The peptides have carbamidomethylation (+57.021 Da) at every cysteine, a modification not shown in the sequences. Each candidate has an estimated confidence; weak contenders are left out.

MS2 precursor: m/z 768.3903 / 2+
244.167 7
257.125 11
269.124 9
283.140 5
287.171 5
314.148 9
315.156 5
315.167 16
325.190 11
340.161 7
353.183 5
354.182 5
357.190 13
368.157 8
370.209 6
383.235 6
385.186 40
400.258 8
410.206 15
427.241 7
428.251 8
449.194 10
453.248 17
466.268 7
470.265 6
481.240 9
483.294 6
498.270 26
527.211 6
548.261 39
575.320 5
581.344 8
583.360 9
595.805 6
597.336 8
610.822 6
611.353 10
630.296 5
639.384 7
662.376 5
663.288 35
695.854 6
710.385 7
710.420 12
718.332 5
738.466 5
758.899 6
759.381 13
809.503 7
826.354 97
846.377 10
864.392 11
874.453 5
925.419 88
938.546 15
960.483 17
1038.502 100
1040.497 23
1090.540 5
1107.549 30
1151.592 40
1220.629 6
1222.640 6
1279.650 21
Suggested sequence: GAQGAILVYDVCNR
Chance of being right: 99%
Chemical formula: C65H106N20O21S | Calculated monoisotopic mass: 1534.7562 Da | Explained intensity: 63% | Bond coverage: 9 of 13 | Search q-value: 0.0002 | Neutral mass: 1534.766 Da | Stretches of unproven order: G1-Q3, C12-R14
Interpreted peaks: 449.194 [y3], 548.261 [y4], 663.288 [y5], 826.354 [y6], 925.419 [y7], 1038.502 [y8], 1151.592 [y9], 1222.640 [y10], 1279.650 [y11], 257.125 [b3], 314.148 [b4], 385.186 [b5], 498.270 [b6], 611.353 [b7], 710.420 [b8], 695.854 [y12-17^2+], 368.157 [b5-17], 481.240 [b6-17], 357.190 [a5], 583.360 [a7], 759.381 [precursor-18^2+], 370.209 [internal QGAI]

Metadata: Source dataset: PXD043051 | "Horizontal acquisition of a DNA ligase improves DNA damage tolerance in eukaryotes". This one is from Adineta vaga. Recorded for this sample: material: whole animal soluble protein extract. For digestion, trypsin was used. The peptides were measured on timsTOF Pro.